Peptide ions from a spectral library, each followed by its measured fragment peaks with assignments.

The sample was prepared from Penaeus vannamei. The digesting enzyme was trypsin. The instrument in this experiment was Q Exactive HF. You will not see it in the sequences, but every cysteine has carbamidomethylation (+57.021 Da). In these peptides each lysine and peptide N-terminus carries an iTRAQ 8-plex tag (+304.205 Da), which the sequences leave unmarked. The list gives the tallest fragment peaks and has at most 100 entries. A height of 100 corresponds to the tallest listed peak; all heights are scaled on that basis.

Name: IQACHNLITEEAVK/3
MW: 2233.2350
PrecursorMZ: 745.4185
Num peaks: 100
101.072 4 Q immonium
104.053 3
110.072 49 H immonium
112.087 3
133.043 5 C(cam) immonium
136.076 18
139.087 7
141.093 16
143.101 11
143.110 6
145.099 17
145.110 6
147.110 15
149.117 5
156.077 13
157.097 10
158.081 6
159.092 5
159.104 10
160.088 8
161.110 5
163.098 5
163.111 13
171.077 3
175.119 25
183.149 4
185.092 5
188.110 3
201.182 37
203.184 19
205.191 9
216.098 3
219.193 35
219.245 5
221.194 18
223.201 10
228.135 4
244.093 4
252.109 5
253.079 11
272.172 8
286.139 4
290.145 9
305.209 21
317.173 3
323.218 21
346.216 4
364.264 4
376.243 4
384.203 4
404.275 19
412.238 5
418.293 21 b1
420.237 4
433.266 3
440.276 4
443.746 11
451.317 46 y1
457.743 17 b5²⁺
492.256 4
500.766 14
514.261 6
514.765 100 b6²⁺
535.318 13
546.352 9 b2
548.799 4
550.388 13 y2
557.310 14
571.307 50 b7²⁺
605.343 5
613.855 6
617.395 6 b3
621.422 12 y3
627.851 10 b8²⁺
643.288 3
646.391 5
669.370 8 b9-H2O²⁺
675.391 4
686.410 4
694.400 4
701.389 4
719.403 6
727.381 4
728.369 5
734.395 4 b10-NH3²⁺
736.385 5
750.462 8 y4
777.422 13 b4
807.423 6 b11²⁺
809.423 4 y11²⁺
810.339 5
810.859 3
879.513 7 y5
914.476 3 b5
916.387 5
936.473 3
965.511 3
980.557 22 y6
1093.637 7 y7
1141.608 3 b7
ID confidence: 99%

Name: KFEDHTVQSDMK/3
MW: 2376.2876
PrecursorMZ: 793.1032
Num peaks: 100
110.072 14 H immonium
138.055 5
139.086 12
141.093 20
143.101 30
143.111 10
145.100 29
145.110 18
147.110 19
149.116 9
157.097 6
159.104 10
160.088 7
160.116 7
161.110 10
163.098 5
163.111 22
175.120 16
188.110 10
201.182 100
203.183 25
205.190 12
219.192 86
221.194 28
223.200 14
239.115 5
253.079 5
305.208 29
321.203 7
323.217 18
335.184 5
369.259 8 b1²⁺
376.246 16
404.278 8
418.291 15
420.236 5
451.314 46 y1
505.324 7
507.301 7
564.827 43 b4²⁺
582.354 24 y2
619.397 9
633.355 24 b5²⁺
634.371 5
660.878 6
661.386 7
661.870 18
665.359 5
669.889 6
674.874 17 b6-H2O²⁺
675.367 9 b6-NH3²⁺
683.883 9 b6²⁺
692.457 5
697.392 8 y3
711.411 5
719.426 6
720.387 5
724.411 6 b7-H2O²⁺
724.918 6 b7-NH3²⁺
733.433 11
733.916 8
735.400 6
737.513 9 b1
756.419 6
770.959 9
771.475 9
774.457 9
775.479 10
776.461 6
784.419 24 y4
787.100 15 p-H2O³⁺
797.447 8 b8²⁺
824.447 7
855.487 6
894.430 9
895.450 10 y5-NH3
898.478 13 b10²⁺
910.470 5
912.474 12 y5
969.535 9
1011.540 11 y6
1022.493 5
1028.054 5
1028.540 5
1037.047 11
1037.547 16
1080.554 9
1108.100 5
1109.089 5
1109.598 8
1112.604 6 y7
1118.587 5
1128.646 12 b4
1129.664 5
1249.666 7 y8
1280.676 6
1281.665 20
1283.720 14
1369.758 6
1443.801 5
ID confidence: 99%

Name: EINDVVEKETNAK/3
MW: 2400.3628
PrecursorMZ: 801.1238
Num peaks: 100
139.087 23
141.093 42
143.101 10
145.100 11
145.111 5
147.110 49
149.116 27
157.097 10
159.104 18
160.088 5
163.111 4
184.096 6
190.151 5
201.182 29
202.181 5
203.183 100
205.190 53
219.192 25
220.193 5
220.348 10
221.194 71
223.201 38
304.225 4
305.207 35
388.280 5
390.299 11
406.254 4 a1
417.291 4
418.292 56
433.257 4
434.248 53 b1
451.313 33 y1
519.341 5 a2
522.351 9 y2
538.347 11
547.332 16 b2
565.361 15
636.395 8 y3
648.389 4
649.379 6
649.891 6 y6²⁺
661.379 8 b3
666.402 14
694.404 11
700.441 5
702.449 6
714.409 4 y7²⁺
721.121 4
737.442 11 y4
763.945 6 y8²⁺
768.445 5 b8²⁺
768.936 5
776.405 39 b4
781.424 6
793.435 6
795.449 11 p-NH3³⁺
813.478 6 y9²⁺
813.981 9 y9²⁺ 13C
823.448 11
832.964 7 b9²⁺
848.482 5 y5-H2O
866.485 9 y5
874.481 4 b10-H2O²⁺
875.471 21 b5
910.483 9
928.016 4 y11²⁺
937.483 5
938.471 20
940.508 6 b11²⁺
974.548 11 b6
976.532 8
977.022 4
984.554 10 y12²⁺
985.043 8
1039.523 8
1040.072 7
1049.074 33
1049.354 4
1066.533 8
1090.084 4
1091.089 11
1091.575 12
1103.585 11 b7
1118.123 4
1127.132 4
1128.132 10
1153.563 5
1186.581 30
1231.668 4
1298.675 6
1299.670 58
1315.642 4
1383.670 8
1385.707 7
1439.759 4
1455.761 7
1457.768 6
1461.764 6
1792.995 4
2080.150 4
ID confidence: 99%

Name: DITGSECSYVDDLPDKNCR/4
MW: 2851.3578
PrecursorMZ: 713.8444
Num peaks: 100
102.055 18 E immonium
103.088 8
110.071 49
112.087 9 R-NH3 immonium
133.043 23 C(cam) immonium
133.061 9
136.076 80 Y immonium
139.086 8
141.093 38
145.100 13
147.110 44
149.117 12
155.081 8
156.077 15
157.097 9
158.081 13
159.104 18
160.087 22
163.098 10
163.111 11
175.119 61 y1
183.149 11
201.182 44
203.184 39
205.189 10
211.144 12
216.098 9
219.193 41
219.343 20
221.194 62
223.108 12
223.201 15
228.097 11
230.114 10
235.144 9
251.103 10
253.079 20
267.108 29
271.178 9
288.203 16
305.207 26
308.681 9
320.135 10
323.217 29
330.130 9 internal VDD
337.193 11
338.147 20
345.224 48
377.237 12
380.708 11
387.271 33
395.249 10
418.293 13
420.235 58 b1
435.243 18
441.246 23 y4²⁺
445.233 18
451.231 29
451.312 91
452.315 100
465.250 8
492.245 13
493.248 24
502.777 9
516.774 16
517.726 14
533.321 45 b2
538.787 13
547.287 55 y6²⁺
549.369 11
550.370 16
581.288 13
582.272 23
603.831 50 y7²⁺
634.369 22 b3
642.298 9
661.341 33 y8²⁺
691.401 21 b4
695.428 46
704.359 12
707.356 9
708.020 9
708.692 18
718.857 39 y9²⁺
760.415 22 b5-H2O
768.391 40 y10²⁺
778.423 16 b5
816.463 9
844.401 25
849.916 23 y11²⁺
850.431 13
881.490 12 y4
889.452 10 b6-H2O
893.430 19 y12²⁺
907.462 25 b6
973.462 8 y13²⁺
974.490 15
1093.572 19 y6
1123.594 12
1136.518 18 b8-H2O
ID confidence: 99%

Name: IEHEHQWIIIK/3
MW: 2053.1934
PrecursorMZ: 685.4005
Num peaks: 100
101.071 4 Q immonium
110.071 17 H immonium
112.087 3
136.075 6
139.086 3
141.093 8
143.101 7
145.099 10
145.110 3
147.110 7
149.116 3
157.097 4
158.079 6
158.093 8
159.091 7 W immonium
159.104 5
160.087 6
161.110 4
163.097 5
163.110 8
172.124 3
175.119 37
183.149 4
190.096 2
201.182 22
203.184 8
205.190 4
207.112 5
219.191 20
221.193 7
223.200 4
235.107 8
253.078 6
260.103 6
266.123 3
272.174 3
278.113 5
287.148 2
301.423 2
305.160 15
305.207 11
318.202 3
322.142 2
322.187 4
323.221 6
328.198 3
341.160 5
342.107 3
347.133 11
360.118 3
365.144 5
374.181 3
378.130 5
388.112 9
392.191 14
406.124 10
409.218 2
418.293 10 b1
451.315 25 y1
461.754 5
475.751 8 b5²⁺
484.266 9
494.205 4
501.198 4
525.785 5
538.346 3
539.259 8
539.781 27 b6²⁺
545.343 4
547.338 6 b2
564.401 11 y2
602.238 3
608.281 3
610.824 4
618.824 10
625.301 6
626.294 8
632.819 9 b7²⁺
635.400 26
642.376 2
643.319 100
667.364 4
668.316 10
669.296 38
675.359 4
677.489 10 y3
689.363 5 b8²⁺
750.426 5
790.569 4 y4
813.430 7 b4
851.469 5
941.474 3
950.501 3 b5
977.652 2
998.518 3
1044.510 3
1065.529 6
1091.493 3
1158.541 2
1223.644 2
ID confidence: 99%